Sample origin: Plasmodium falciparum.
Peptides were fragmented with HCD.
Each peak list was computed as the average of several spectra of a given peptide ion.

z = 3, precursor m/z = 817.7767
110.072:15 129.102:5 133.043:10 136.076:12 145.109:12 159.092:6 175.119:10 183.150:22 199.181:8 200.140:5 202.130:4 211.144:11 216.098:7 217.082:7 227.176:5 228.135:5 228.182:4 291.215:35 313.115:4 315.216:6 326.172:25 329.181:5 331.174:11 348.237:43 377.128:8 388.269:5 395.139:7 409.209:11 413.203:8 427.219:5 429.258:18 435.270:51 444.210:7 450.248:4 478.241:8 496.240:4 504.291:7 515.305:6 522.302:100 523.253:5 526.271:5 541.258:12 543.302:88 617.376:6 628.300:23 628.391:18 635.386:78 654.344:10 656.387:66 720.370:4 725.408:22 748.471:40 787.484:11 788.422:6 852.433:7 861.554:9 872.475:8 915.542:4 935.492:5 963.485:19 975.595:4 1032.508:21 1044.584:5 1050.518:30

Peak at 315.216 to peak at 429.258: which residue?
The gap is 114.042, which matches asparagine (N), residue mass 114.043.

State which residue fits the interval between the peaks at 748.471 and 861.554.
The gap amounts to 113.083; the matching residue is leucine or isoleucine (L/I) at residue mass 113.084.

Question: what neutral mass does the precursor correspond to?
(m/z − 1.00728) × 3 = 2450.308 Da.

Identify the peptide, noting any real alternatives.
(+144.10)-GINNIC(+57.02)FSPIDTNLLLSSGK(+144.10) (prob. 99%)

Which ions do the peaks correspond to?
522.302  y4+
543.302  b4+
635.386  y5+
656.387  b5+
435.270  y3+
348.237  y2+
748.471  y6+
291.215  y1+
1050.518  b8+
326.172  int(PID)
183.150  int(PI-CO)
1032.508  b8-H2O+
963.485  b7+
429.258  b3+
628.391  a5+
145.109  cleaved tag
541.258  int(PIDTN)
211.144  int(PI)
133.043  imm C(cam)
654.344  int(PIDTNL)
861.554  y7+
413.203  int(SPID)
199.181  int(LL-CO)
377.128  int(C(+57.02)FS-H2O)
504.291  y4-H2O+
444.210  int(IDTN)
216.098  int(TN)
395.139  int(C(+57.02)FS)
217.082  int(DT)
617.376  y5-H2O+
315.216  b2+
515.305  a4+
427.219  int(PIDT)
227.176  int(LL)
329.181  int(TNL)
200.140  int(IN-CO)
526.271  b4-NH3+
935.492  a7+
228.135  int(IN)
202.130  b1+
975.595  y8+

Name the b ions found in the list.
b1, b2, b3, b4, b5, b7 and b8.

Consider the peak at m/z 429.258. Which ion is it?
The annotation at m/z 429.258 is b3+, which stands for the first 3 residues (GIN), charge 1+.